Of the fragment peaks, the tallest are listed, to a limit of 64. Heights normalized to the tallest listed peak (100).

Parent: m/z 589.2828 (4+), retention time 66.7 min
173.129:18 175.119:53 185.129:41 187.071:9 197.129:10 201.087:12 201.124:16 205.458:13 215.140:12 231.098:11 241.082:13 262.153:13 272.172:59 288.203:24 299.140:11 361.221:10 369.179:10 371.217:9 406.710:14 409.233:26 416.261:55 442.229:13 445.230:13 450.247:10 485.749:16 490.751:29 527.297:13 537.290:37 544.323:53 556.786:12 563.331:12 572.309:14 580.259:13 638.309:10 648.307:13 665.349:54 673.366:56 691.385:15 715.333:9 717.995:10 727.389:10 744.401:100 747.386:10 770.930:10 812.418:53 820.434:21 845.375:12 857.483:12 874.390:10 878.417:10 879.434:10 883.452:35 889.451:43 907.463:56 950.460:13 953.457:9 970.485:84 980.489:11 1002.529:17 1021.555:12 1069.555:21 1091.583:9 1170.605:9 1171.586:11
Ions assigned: {"y1": 175.12, "y2": 272.17, "y3": 409.23, "y4": 537.29, "y5": 665.35, "y6": 812.42, "y6++": 406.71, "y7": 883.45, "y7++": 442.23, "y8": 970.49, "y8++": 485.75, "y9": 1069.56, "y10": 1170.61, "b2": 185.13, "b15++": 845.38, "y8-NH3": 953.46}
Plausible peptides:
- AIEEGVN[Deamidated]HM[Oxidation]WTVSAFQQHPR (weak)
- AIEEGVN[Deamidated]HMW[Oxidation]TVSAFQQHPR (very weak)
- AIEEGVNHM[Oxidation]WTVSAFQQHPR as its M+1 isotope (very weak)

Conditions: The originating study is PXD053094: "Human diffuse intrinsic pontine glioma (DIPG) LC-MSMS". Material from Homo sapiens was analysed. The sample: material: anti-Flag immunoprecipitate from whole-cell lysate; extract: Flag affinity pull-down, SDS-PAGE gel bands. Protease for the digest: trypsin. Fragmentation was carried out by HCD, with Q Exactive HF as the instrument.